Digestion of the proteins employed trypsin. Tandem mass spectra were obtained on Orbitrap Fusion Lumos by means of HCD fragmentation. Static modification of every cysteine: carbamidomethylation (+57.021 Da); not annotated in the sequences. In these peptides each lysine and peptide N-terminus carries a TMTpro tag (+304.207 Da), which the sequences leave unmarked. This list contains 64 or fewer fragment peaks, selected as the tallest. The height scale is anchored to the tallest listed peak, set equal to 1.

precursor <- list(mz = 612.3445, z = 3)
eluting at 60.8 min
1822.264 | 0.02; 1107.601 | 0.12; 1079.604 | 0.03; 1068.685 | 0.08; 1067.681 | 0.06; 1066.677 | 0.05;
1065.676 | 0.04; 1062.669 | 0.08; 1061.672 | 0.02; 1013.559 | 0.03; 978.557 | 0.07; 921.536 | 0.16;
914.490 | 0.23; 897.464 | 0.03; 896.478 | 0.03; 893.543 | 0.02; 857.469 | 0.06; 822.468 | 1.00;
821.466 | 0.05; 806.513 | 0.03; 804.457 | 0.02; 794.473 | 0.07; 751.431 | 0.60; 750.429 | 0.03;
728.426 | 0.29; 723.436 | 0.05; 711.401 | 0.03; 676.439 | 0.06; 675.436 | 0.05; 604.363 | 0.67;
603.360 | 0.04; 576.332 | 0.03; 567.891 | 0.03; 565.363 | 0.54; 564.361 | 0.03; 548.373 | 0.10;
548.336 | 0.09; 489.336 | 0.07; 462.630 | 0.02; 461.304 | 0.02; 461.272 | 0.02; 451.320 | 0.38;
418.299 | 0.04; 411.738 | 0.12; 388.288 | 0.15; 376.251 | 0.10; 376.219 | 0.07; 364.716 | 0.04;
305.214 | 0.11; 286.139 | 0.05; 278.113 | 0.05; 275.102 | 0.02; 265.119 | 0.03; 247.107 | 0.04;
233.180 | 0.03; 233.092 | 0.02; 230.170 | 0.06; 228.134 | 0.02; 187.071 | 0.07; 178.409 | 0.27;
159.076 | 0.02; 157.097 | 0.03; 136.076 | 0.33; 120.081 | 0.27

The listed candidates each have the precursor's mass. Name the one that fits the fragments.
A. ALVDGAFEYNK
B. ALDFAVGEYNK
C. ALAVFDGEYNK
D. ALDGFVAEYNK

B fits best.

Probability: 99%
Peak labels: 120.081 is imm. F, 136.076 is imm. Y, 157.097 is VG internal, 159.076 is GE-CO internal, 187.071 is GE internal, 228.134 is AVG internal, 278.113 is YN internal, 286.139 is VGE internal, 305.214 is cleaved tag, 364.716 is y3++, 376.251 is b1, 451.320 is y1, 489.336 is b2, 548.336 is y2-NH3, 565.363 is y2, 604.363 is b3, 711.401 is y3-NH3, 723.436 is a4, 728.426 is y3, 751.431 is b4, 794.473 is a5, 804.457 is b5-H2O, 822.468 is b5, 857.469 is y4, 893.543 is a6, 896.478 is y5-H2O, 897.464 is y5-NH3, 914.490 is y5, 921.536 is b6, 978.557 is b7, 1013.559 is y6, 1079.604 is a8, 1107.601 is b8